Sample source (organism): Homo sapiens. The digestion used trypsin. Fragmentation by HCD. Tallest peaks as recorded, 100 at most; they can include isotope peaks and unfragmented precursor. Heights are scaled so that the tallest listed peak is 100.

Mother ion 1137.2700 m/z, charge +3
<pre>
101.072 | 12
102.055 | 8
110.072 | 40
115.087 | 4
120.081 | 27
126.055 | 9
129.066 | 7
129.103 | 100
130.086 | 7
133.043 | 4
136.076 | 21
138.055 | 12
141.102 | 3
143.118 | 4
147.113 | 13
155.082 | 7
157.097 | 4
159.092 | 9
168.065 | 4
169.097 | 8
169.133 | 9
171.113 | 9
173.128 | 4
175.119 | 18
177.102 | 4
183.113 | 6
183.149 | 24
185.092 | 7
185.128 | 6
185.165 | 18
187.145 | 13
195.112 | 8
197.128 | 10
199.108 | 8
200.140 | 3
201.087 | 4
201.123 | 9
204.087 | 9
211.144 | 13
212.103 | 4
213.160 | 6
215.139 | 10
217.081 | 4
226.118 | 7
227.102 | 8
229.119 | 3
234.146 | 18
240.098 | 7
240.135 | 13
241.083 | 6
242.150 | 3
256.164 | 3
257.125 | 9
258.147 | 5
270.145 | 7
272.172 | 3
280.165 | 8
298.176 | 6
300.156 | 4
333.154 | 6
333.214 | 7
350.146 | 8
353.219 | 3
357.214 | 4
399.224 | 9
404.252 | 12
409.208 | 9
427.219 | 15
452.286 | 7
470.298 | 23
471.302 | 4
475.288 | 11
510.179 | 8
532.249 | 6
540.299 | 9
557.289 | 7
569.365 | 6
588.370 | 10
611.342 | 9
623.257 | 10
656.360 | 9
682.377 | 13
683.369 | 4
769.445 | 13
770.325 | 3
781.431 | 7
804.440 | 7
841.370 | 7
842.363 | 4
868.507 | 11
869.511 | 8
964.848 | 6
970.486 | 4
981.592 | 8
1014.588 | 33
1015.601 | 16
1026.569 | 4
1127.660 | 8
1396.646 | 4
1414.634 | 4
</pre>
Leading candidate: VLKEVEAVIPDHC[+57.0215]IFASN[+0.9840]TSALPISEIAAVSK, probable or VLKEVEAVIPDHC[+57.0215]IFASNTSALPISEIAAVSK as its M+1 isotope, unlikely
Either deamidation, or the instrument picked a heavier isotope.
Elemental formula: C152H249N37O49S; Calculated monoisotopic mass: 3408.7851 Da; Explained intensity: 52%; From protein: Trifunctional enzyme subunit alpha, mitochondrial (HADHA, P40939); Organism: Homo sapiens; Observed mass: 3408.788 Da
Explained peaks (best match):
m/z 102.055: imm(E)
m/z 110.072: imm(H)
m/z 120.081: imm(F)
m/z 129.103: y1-H2O
m/z 130.086: y1-NH3
m/z 133.043: imm(C(cam))
m/z 147.113: y1
m/z 185.165: a2
m/z 213.160: b2
m/z 234.146: y2
m/z 242.150: AAV internal
m/z 256.164: IAA internal
m/z 280.165: PIS-H2O internal
m/z 298.176: PIS internal
m/z 300.156: VEA internal
m/z 333.214: y3
m/z 350.146: PDH internal
m/z 357.214: KEV internal
m/z 399.224: VEAV internal
m/z 404.252: y4
m/z 427.219: PISE internal
m/z 452.286: b4-H2O
m/z 470.298: b4
m/z 471.302: b4 isotope
m/z 475.288: y5
m/z 510.179: PDHC[+57.0215] internal
m/z 540.299: PISEI internal
m/z 569.365: b5
m/z 588.370: y6
m/z 611.342: PISEIA internal
m/z 623.257: PDHC[+57.0215]I internal
m/z 769.445: b7
m/z 770.325: PDHC[+57.0215]IF internal
m/z 804.440: y8
m/z 868.507: b8
m/z 869.511: b8 isotope
m/z 981.592: b9
m/z 1014.588: y10
m/z 1127.660: y11